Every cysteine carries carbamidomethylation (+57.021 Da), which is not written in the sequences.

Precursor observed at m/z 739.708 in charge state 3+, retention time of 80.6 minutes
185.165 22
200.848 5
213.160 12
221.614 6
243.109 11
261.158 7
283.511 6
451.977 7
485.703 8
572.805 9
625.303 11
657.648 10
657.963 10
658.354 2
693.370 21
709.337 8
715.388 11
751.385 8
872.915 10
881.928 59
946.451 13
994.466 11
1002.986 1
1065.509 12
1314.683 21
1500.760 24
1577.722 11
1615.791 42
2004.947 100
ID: VLNQFDDAGIVTRHNFEGGK - strong, 90%
PTMs: none | Bond coverage: 9 of 19 | Precursor neutral mass: 2216.102 Da
Marked peaks: y3 = 261.158 | y10^2 = 572.805 | y12 = 1314.683 | y13^2 = 693.370 | y14 = 1500.760 | y15 = 1615.791 | y16^2 = 881.928 | y18 = 2004.947 | y18^2 = 1002.986 | b2 = 213.160 | b13^2 = 715.388 | y16-H2O^2 = 872.915 | y18-NH3^2 = 994.466 | a2 = 185.165 | internal NQ = 243.109

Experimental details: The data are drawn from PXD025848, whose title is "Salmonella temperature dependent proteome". Species of origin: Salmonella enterica subsp. enterica serovar Typhimurium str. 14028S. Conditions of this sample: strain: 14028s (NCTC 12023); genotype: wild type; material: whole cell lysate; treatment: growth temperature 20 °C; medium: LB medium. Protein cleavage by trypsin. The mass spectrometer was Q Exactive.